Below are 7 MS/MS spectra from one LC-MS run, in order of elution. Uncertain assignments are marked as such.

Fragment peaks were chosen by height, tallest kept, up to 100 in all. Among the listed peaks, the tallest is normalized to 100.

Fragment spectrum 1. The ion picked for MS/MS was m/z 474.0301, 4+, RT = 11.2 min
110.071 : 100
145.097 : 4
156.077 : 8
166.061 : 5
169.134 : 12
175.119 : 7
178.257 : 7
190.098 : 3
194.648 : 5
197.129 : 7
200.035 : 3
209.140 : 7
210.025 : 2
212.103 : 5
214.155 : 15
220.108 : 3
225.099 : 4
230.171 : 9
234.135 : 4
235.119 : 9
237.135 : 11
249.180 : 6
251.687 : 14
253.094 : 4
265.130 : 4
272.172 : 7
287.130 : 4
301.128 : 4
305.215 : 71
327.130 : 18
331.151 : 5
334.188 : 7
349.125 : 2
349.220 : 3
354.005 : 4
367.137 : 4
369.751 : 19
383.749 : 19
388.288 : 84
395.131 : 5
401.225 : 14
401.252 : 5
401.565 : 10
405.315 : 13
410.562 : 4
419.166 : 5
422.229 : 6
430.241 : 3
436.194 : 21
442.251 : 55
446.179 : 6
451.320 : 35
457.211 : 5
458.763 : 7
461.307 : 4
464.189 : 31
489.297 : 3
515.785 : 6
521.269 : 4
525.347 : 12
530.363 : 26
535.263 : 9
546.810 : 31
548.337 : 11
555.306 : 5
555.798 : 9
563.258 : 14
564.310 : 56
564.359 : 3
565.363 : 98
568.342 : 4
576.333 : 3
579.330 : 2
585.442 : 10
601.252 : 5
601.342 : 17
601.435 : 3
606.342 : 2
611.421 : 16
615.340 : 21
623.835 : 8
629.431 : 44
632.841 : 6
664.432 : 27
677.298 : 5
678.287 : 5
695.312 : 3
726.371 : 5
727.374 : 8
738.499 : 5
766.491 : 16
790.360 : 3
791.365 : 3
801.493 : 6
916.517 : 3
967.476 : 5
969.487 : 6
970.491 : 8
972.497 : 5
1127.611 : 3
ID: K(+304.21)PVHPNDHVNK(+304.21)
Assignment confidence: 95%
Modifications: a TMTpro tag on K1 and a TMTpro tag on K11
Monoisotopic mass: 1892.0878 Da
From protein: Fumarate hydratase, mitochondrial (Fh, P97807)
Location: 170-180
Species: Mus musculus
Annotation:
- 451.320: y1
- 565.363: y2
- 664.432: y3
- 801.493: y4
- 401.252: y4²⁺
- 916.517: y5
- 458.763: y5²⁺
- 515.785: y6²⁺
- 1127.611: y7
- 564.310: y7²⁺
- 632.841: y8²⁺
- 422.229: y8³⁺
- 530.363: b2
- 629.431: b3
- 766.491: b4
- 383.749: b4²⁺
- 489.297: b6²⁺
- 546.810: b7²⁺
- 615.340: b8²⁺
- 410.562: b8³⁺
- 548.337: y2-NH3
- 555.306: y7-H2O²⁺
- 555.798: y7-NH3²⁺
- 623.835: y8-H2O²⁺
- 611.421: b3-H2O
- 405.315: a1
- 601.435: a3
- 738.499: a4
- 169.134: internal PV-CO
- 197.129: internal PV
- 209.140: internal VH-CO
- 212.103: internal PN
- 225.099: internal DH-CO
- 235.119: internal HP
- 237.135: internal VH
- 253.094: internal DH
- 327.130: internal PND
- 334.188: internal PVH
- 367.137: internal NDH
- 464.189: internal HPND
- 563.258: internal PNDHV
- 677.298: internal PNDHVN
- 110.071: imm. H
- 305.215: tag ion

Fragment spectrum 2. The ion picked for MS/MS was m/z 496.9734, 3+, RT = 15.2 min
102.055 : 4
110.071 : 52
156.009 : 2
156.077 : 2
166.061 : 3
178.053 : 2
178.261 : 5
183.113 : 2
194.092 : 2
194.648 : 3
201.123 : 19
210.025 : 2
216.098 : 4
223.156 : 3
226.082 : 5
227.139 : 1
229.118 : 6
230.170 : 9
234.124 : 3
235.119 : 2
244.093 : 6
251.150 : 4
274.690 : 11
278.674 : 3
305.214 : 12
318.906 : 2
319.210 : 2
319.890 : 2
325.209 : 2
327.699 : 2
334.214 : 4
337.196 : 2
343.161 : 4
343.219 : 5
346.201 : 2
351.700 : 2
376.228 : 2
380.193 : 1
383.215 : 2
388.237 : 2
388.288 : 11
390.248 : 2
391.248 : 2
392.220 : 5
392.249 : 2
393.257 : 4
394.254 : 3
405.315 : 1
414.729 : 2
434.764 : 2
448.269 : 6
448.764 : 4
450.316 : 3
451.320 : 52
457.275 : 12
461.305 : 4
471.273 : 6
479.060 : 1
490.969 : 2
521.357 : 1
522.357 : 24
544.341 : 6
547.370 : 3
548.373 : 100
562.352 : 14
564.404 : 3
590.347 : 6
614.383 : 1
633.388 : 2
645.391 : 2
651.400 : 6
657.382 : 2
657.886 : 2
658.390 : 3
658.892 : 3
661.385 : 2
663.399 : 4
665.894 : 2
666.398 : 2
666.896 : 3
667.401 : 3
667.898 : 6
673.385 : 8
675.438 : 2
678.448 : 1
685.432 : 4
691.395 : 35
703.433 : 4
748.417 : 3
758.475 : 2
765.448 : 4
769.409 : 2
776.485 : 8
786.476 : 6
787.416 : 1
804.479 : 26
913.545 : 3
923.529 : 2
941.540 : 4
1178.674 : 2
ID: EK(+304.21)ELHPK(+304.21)
Assignment confidence: 90%
Modifications: a TMTpro tag on K2 and a TMTpro tag on K7
Monoisotopic mass: 1487.8957 Da
From protein: NADH dehydrogenase [ubiquinone] flavoprotein 3, mitochondrial (Ndufv3, Q8BK30)
Location: 45-51
Species: Mus musculus
Annotation:
- 451.320: y1
- 548.373: y2
- 274.690: y2²⁺
- 685.432: y3
- 343.219: y3²⁺
- 562.352: b2
- 691.395: b3
- 346.201: b3²⁺
- 804.479: b4
- 941.540: b5
- 471.273: b5²⁺
- 391.248: y4-NH3²⁺
- 544.341: b2-H2O
- 673.385: b3-H2O
- 337.196: b3-H2O²⁺
- 786.476: b4-H2O
- 923.529: b5-H2O
- 102.055: a1
- 663.399: a3
- 776.485: a4
- 913.545: a5
- 490.969: prec-H2O³⁺
- 223.156: internal LH-CO
- 235.119: internal HP
- 251.150: internal LH
- 380.193: internal ELH
- 675.438: internal K(+304.21)EL
- 110.071: imm. H
- 305.214: tag ion

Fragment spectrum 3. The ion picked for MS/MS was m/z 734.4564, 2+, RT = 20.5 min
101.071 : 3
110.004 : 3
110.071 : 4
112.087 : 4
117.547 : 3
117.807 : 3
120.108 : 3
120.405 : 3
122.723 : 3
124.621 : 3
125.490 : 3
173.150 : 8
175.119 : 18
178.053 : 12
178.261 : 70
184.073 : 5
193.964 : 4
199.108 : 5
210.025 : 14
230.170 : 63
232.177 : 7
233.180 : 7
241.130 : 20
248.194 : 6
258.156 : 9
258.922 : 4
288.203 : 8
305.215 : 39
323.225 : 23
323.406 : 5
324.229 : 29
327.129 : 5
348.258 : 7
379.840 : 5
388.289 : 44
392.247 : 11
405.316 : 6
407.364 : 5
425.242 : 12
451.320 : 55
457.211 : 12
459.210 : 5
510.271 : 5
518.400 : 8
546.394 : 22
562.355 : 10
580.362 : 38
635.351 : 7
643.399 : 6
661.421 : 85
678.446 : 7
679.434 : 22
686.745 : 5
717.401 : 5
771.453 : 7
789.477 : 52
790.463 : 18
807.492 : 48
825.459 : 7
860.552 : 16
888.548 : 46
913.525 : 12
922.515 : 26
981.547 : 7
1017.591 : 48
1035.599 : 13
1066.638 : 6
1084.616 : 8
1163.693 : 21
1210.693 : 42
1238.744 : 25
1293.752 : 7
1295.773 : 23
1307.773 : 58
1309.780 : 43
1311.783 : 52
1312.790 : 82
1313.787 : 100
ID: K(+304.21)LDQVEK(+304.21)
Assignment confidence: 80%
Other possibilities: (+304.21)-KLDQVEK(+304.21) - 10%
Too few site-determining ions to place the modification firmly.
From protein: ATP synthase peripheral stalk subunit OSCP, mitochondrial (Atp5po, Q9DB20)
Location: 54-60
Species: Mus musculus
Annotation (first sequence):
- 451.320: y1
- 580.362: y2
- 679.434: y3
- 807.492: y4
- 922.515: y5
- 1035.599: y6
- 546.394: b2
- 661.421: b3
- 789.477: b4
- 888.548: b5
- 1017.591: b6
- 562.355: y2-H2O
- 790.463: y4-NH3
- 405.316: a1
- 518.400: a2
- 860.552: a5
- 101.071: imm. Q
- 305.215: tag ion

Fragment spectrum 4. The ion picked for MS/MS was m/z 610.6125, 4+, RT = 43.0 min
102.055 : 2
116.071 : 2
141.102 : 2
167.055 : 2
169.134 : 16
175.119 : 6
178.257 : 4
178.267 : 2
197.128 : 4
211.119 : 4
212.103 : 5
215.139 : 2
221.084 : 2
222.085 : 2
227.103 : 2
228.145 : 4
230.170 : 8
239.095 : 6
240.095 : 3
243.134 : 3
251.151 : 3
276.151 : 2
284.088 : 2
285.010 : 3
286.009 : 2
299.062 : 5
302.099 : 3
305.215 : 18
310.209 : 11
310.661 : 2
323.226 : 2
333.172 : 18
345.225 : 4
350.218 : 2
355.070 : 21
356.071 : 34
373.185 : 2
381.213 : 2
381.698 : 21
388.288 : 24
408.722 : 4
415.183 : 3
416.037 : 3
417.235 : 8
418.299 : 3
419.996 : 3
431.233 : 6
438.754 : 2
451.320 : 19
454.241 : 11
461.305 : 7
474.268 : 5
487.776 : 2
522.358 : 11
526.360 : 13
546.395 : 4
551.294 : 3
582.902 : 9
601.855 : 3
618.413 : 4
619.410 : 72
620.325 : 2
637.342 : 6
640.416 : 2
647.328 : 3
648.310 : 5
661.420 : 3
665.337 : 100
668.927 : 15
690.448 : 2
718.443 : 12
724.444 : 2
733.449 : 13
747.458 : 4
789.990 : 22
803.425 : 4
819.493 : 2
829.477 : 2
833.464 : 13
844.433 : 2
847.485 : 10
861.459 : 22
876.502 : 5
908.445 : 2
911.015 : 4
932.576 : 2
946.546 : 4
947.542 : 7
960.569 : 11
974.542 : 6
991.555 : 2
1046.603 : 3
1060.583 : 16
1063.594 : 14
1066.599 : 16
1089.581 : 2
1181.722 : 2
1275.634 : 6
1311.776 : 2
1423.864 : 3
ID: ARPEPNPVIEGDLK(+304.21)PAK(+304.21)
Assignment confidence: 99%
Modifications: a TMTpro tag on K14 and a TMTpro tag on K17
Monoisotopic mass: 2438.4142 Da
From protein: NADH dehydrogenase [ubiquinone] 1 alpha subcomplex subunit 8 (Ndufa8, Q9DCJ5)
Location: 146-162
Species: Mus musculus
Annotation:
- 451.320: y1
- 522.358: y2
- 619.410: y3
- 310.209: y3²⁺
- 526.360: y4²⁺
- 582.902: y5²⁺
- 640.416: y6²⁺
- 668.927: y7²⁺
- 733.449: y8²⁺
- 789.990: y9²⁺
- 228.145: b2
- 454.241: b4
- 551.294: b5
- 276.151: b5²⁺
- 665.337: b6
- 333.172: b6²⁺
- 381.698: b7²⁺
- 861.459: b8
- 431.233: b8²⁺
- 974.542: b9
- 487.776: b9²⁺
- 1275.634: b12
- 911.015: b14²⁺
- 724.444: y8-H2O²⁺
- 211.119: b2-NH3
- 647.328: b6-H2O
- 648.310: b6-NH3
- 373.185: b7-NH3²⁺
- 844.433: b8-NH3
- 637.342: a6
- 833.464: a8
- 946.546: a9
- 169.134: internal PV-CO
- 197.128: internal PV
- 212.103: internal PN
- 215.139: internal IE-CO
- 227.103: internal PE
- 243.134: internal IE
- 284.088: internal EGD-H2O
- 302.099: internal EGD
- 415.183: internal IEGD
- 546.395: internal LK(+304.21)
- 661.420: internal DLK(+304.21)
- 718.443: internal GDLK(+304.21)
- 102.055: imm. E
- 305.215: tag ion

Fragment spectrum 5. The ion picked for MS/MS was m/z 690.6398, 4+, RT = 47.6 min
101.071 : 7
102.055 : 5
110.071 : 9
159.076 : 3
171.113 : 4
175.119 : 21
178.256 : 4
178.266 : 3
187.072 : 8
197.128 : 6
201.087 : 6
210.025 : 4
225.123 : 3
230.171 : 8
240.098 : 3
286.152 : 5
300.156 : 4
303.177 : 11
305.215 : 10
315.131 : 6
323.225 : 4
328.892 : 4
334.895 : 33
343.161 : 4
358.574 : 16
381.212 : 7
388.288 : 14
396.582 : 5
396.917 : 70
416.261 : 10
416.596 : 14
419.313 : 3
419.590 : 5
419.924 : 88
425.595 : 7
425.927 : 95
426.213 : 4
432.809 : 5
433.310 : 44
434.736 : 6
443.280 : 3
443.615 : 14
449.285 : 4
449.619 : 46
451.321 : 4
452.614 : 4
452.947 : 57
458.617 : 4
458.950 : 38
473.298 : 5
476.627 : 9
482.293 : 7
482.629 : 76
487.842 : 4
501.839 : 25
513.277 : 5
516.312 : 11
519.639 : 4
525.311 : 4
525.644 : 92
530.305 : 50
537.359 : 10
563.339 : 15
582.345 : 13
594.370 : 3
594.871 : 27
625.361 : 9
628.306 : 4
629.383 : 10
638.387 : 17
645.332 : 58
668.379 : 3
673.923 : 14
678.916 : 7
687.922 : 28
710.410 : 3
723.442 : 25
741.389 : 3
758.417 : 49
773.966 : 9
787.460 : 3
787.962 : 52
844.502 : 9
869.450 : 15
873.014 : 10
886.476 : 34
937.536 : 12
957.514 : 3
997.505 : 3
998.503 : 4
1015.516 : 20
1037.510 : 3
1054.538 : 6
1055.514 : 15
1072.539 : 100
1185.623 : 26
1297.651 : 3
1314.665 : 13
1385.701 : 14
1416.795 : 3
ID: (+304.21)-KK(+304.21)HADSVAELGEQIDNLQR
Assignment confidence: 95%
Other possibilities: K(+304.21)K(+304.21)HADSVAELGEQIDNLQR - 5%
Too few site-determining ions to place the modification firmly.
Modifications: a TMTpro tag on the N-terminus and a TMTpro tag on K2
Monoisotopic mass: 2758.5223 Da
Annotation (first sequence):
- 175.119: y1
- 303.177: y2
- 416.261: y3
- 530.305: y4
- 645.332: y5
- 758.417: y6
- 886.476: y7
- 1015.516: y8
- 1072.539: y9
- 1185.623: y10
- 1314.665: y11
- 1385.701: y12
- 433.310: b1
- 501.839: b3²⁺
- 334.895: b3³⁺
- 537.359: b4²⁺
- 358.574: b4³⁺
- 594.871: b5²⁺
- 396.917: b5³⁺
- 638.387: b6²⁺
- 425.927: b6³⁺
- 687.922: b7²⁺
- 458.950: b7³⁺
- 723.442: b8²⁺
- 482.629: b8³⁺
- 787.962: b9²⁺
- 525.644: b9³⁺
- 844.502: b10²⁺
- 563.339: b10³⁺
- 873.014: b11²⁺
- 582.345: b11³⁺
- 937.536: b12²⁺
- 625.361: b12³⁺
- 286.152: y2-NH3
- 513.277: y4-NH3
- 628.306: y5-NH3
- 741.389: y6-NH3
- 869.450: y7-NH3
- 434.736: y7-H2O²⁺
- 997.505: y8-H2O
- 1055.514: y9-NH3
- 1297.651: y11-NH3
- 629.383: b6-H2O²⁺
- 678.916: b7-H2O²⁺
- 159.076: internal AD-CO
- 171.113: internal VA
- 187.072: internal AD
- 201.087: internal AE
- 300.156: internal VAE
- 315.131: internal GEQ
- 343.161: internal IDN
- 101.071: imm. Q
- 102.055: imm. E
- 110.071: imm. H
- 305.215: tag ion
- 998.503: y8-H2O iso1

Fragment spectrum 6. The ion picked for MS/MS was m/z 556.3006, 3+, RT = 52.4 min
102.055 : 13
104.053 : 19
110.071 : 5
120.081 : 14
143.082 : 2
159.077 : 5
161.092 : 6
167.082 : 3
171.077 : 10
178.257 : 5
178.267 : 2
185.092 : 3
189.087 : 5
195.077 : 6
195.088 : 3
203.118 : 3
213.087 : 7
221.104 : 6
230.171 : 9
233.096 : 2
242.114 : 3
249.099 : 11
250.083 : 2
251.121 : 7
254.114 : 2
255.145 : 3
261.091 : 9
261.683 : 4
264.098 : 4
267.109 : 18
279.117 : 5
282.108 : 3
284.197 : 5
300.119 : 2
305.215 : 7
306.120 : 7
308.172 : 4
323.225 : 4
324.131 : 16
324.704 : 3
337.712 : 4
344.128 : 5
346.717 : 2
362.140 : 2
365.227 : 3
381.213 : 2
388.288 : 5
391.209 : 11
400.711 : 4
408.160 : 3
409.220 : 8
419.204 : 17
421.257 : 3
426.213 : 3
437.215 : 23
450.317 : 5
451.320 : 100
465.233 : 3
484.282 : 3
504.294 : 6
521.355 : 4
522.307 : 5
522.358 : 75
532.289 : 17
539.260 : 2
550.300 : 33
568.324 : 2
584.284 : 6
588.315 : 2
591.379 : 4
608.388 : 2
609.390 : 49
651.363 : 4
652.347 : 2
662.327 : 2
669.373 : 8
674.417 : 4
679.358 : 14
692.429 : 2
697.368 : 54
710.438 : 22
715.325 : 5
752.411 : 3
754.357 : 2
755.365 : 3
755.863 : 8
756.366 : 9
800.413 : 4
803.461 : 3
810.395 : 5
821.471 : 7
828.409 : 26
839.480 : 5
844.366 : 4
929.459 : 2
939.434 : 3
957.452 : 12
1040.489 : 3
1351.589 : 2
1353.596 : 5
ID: EHGLIFMETSAK(+304.21)
Assignment confidence: 99%
Modifications: a TMTpro tag on K12
Monoisotopic mass: 1665.8721 Da
Annotation:
- 451.320: y1
- 522.358: y2
- 261.683: y2²⁺
- 609.390: y3
- 710.438: y4
- 839.480: y5
- 267.109: b2
- 324.131: b3
- 437.215: b4
- 550.300: b5
- 697.368: b6
- 828.409: b7
- 957.452: b8
- 591.379: y3-H2O
- 692.429: y4-H2O
- 346.717: y4-H2O²⁺
- 821.471: y5-H2O
- 249.099: b2-H2O
- 306.120: b3-H2O
- 419.204: b4-H2O
- 532.289: b5-H2O
- 679.358: b6-H2O
- 810.395: b7-H2O
- 939.434: b8-H2O
- 1040.489: b9-H2O
- 102.055: a1
- 409.220: a4
- 522.307: a5
- 669.373: a6
- 800.413: a7
- 929.459: a8
- 159.077: internal SA
- 161.092: internal TS-CO
- 171.077: internal TS-H2O
- 189.087: internal TS
- 195.088: internal HG
- 233.096: internal ME-CO
- 251.121: internal FM-CO
- 261.091: internal ME
- 279.117: internal FM
- 284.197: internal GLI
- 308.172: internal HGL
- 344.128: internal MET-H2O
- 362.140: internal MET
- 408.160: internal FME
- 421.257: internal HGLI
- 104.053: imm. M
- 110.071: imm. H
- 120.081: imm. F
- 305.215: tag ion

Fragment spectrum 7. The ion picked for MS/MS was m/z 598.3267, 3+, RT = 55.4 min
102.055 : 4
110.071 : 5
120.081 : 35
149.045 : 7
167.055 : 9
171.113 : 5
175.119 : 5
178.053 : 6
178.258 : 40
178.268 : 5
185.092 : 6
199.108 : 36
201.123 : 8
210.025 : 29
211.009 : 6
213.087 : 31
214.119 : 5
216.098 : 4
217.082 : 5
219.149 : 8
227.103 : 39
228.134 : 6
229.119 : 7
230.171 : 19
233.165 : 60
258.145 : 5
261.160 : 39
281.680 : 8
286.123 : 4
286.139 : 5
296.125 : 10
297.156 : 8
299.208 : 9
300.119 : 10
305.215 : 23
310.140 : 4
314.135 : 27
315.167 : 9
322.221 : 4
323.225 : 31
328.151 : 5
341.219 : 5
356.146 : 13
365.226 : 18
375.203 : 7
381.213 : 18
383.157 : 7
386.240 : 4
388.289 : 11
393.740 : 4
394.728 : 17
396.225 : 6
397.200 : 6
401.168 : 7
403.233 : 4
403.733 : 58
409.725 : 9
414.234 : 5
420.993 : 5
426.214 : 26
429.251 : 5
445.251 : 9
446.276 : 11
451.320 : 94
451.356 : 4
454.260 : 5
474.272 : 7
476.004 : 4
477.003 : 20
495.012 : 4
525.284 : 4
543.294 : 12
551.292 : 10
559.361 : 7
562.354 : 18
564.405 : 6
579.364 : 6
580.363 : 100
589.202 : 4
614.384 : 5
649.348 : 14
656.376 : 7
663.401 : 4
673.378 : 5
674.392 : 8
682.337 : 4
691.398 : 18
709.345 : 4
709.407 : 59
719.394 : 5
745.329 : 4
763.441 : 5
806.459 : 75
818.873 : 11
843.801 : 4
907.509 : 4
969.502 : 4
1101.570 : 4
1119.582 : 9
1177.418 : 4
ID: IFVGGLSPDTPEEK(+304.21)
Assignment confidence: 99%
Modifications: a TMTpro tag on K14
Monoisotopic mass: 1791.9579 Da
From protein: Heterogeneous nuclear ribonucleoprotein D0 (Hnrnpd, Q60668)
Location: 184-197
Species: Mus musculus
Annotation:
- 451.320: y1
- 580.363: y2
- 709.407: y3
- 806.459: y4
- 403.733: y4²⁺
- 907.509: y5
- 454.260: y5²⁺
- 1119.582: y7
- 261.160: b2
- 474.272: b5
- 674.392: b7
- 562.354: y2-H2O
- 281.680: y2-H2O²⁺
- 691.398: y3-H2O
- 394.728: y4-H2O²⁺
- 445.251: y5-H2O²⁺
- 1101.570: y7-H2O
- 551.292: y7-H2O²⁺
- 656.376: b7-H2O
- 969.502: b10-H2O
- 233.165: a2
- 446.276: a5
- 171.113: internal GL
- 185.092: internal SP
- 199.108: internal TP
- 201.123: internal LS
- 213.087: internal PD
- 214.119: internal VGG
- 217.082: internal DT
- 227.103: internal PE
- 228.134: internal GGL
- 258.145: internal GLS
- 296.125: internal PDT-H2O
- 300.119: internal SPD
- 310.140: internal TPE-H2O
- 314.135: internal PDT
- 315.167: internal GGLS
- 328.151: internal TPE
- 356.146: internal PEE
- 401.168: internal SPDT
- 102.055: imm. E
- 120.081: imm. F
- 305.215: tag ion

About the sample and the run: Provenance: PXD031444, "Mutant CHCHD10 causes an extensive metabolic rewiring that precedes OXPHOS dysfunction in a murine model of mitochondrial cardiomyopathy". The sample was obtained from Mus musculus. Experimental condition: material: heart. Peptides were generated by digestion with trypsin. MS/MS on Orbitrap Fusion Lumos, fragmentation by HCD.